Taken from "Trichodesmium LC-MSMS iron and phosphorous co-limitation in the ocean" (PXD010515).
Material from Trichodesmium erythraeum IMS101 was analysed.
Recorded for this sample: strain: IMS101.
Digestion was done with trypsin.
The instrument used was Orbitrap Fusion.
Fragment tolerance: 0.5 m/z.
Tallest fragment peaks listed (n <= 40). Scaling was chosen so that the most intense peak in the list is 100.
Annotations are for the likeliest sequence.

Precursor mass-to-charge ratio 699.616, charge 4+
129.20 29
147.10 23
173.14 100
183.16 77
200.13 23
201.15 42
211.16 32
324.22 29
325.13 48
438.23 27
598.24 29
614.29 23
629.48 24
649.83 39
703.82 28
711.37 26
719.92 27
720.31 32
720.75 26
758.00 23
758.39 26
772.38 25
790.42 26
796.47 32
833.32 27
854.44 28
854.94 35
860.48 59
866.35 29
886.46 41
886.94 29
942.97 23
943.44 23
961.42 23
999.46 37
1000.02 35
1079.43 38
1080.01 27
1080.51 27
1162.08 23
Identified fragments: 129.20: y1-H2O | 147.10: y1 | 173.14: a2 | 183.16: b2-H2O | 201.15: b2 | 703.82: y13²⁺ | 720.31: y19³⁺ | 758.00: y20³⁺ | 772.38: y14²⁺ | 886.46: y16²⁺ | 943.44: y17²⁺ | 999.46: y18²⁺ | 1079.43: y19²⁺
Candidate peptides: {"TVPLNLC(cam)LILDHSGSM(ox)EGRPLETVK": 0.90}
Mods: carbamidomethylation on C7 and oxidation on M16
Elemental formula: C120H203N33O39S2
Monoisotopic mass: 2794.4357 Da
Explained intensity: 39%
Bond coverage: 9 of 24
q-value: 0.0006
From protein: von Willebrand factor, type A (Tery_1244, Q116I2)
Taxon: Trichodesmium erythraeum
Neutral mass: 2794.435 Da